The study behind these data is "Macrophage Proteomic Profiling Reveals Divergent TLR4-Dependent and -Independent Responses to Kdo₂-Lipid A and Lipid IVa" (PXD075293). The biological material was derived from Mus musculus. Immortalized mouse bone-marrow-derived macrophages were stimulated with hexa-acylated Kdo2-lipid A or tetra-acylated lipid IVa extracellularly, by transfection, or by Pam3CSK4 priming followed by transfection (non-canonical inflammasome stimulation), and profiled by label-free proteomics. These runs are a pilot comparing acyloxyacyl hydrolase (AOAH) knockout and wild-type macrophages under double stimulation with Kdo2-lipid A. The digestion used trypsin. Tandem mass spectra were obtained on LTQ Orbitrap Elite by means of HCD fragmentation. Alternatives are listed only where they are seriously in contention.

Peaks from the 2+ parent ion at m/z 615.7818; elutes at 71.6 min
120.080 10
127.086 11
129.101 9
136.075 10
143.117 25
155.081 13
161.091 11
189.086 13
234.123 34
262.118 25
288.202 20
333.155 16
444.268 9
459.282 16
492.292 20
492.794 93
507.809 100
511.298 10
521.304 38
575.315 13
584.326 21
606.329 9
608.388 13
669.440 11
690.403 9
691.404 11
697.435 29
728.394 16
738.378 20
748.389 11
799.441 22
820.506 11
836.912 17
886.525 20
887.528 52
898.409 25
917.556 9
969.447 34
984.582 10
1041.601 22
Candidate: NFAC[+57.0215]YTADIR - firm, 99%
Elemental formula: C53H79N15O17S
Calculated mass: 1229.5499 Da
Precursor mass error: -0.7 ppm
Cleavages seen: 5 of 9
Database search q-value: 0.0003
From protein: Antiviral innate immune response receptor RIG-I (Rigi, Q6Q899)
Position in protein: 816-825
Stretches of unproven order: N1-F2, T6-D8, I9-R10
Annotated peaks:
120.080 10 Imm-F
127.086 11 ?
129.101 9 ?
136.075 10 Imm-Y
143.117 25 ?
155.081 13 ?
161.091 11 ?
189.086 13 ?
234.123 34 a2
262.118 25 b2
288.202 20 y2
333.155 16 b3
444.268 9 ?
459.282 16 ?
492.292 20 ?
492.794 93 ?
507.809 100 ?
511.298 10 ?
521.304 38 ?
575.315 13 y5
584.326 21 ?
606.329 9 ?
608.388 13 ?
669.440 11 ?
690.403 9 ?
691.404 11 ?
697.435 29 ?
728.394 16 ?
738.378 20 y6
748.389 11 ?
799.441 22 ?
820.506 11 ?
836.912 17 ?
886.525 20 ?
887.528 52 ?
898.409 25 y7
917.556 9 ?
969.447 34 y8
984.582 10 ?
1041.601 22 ?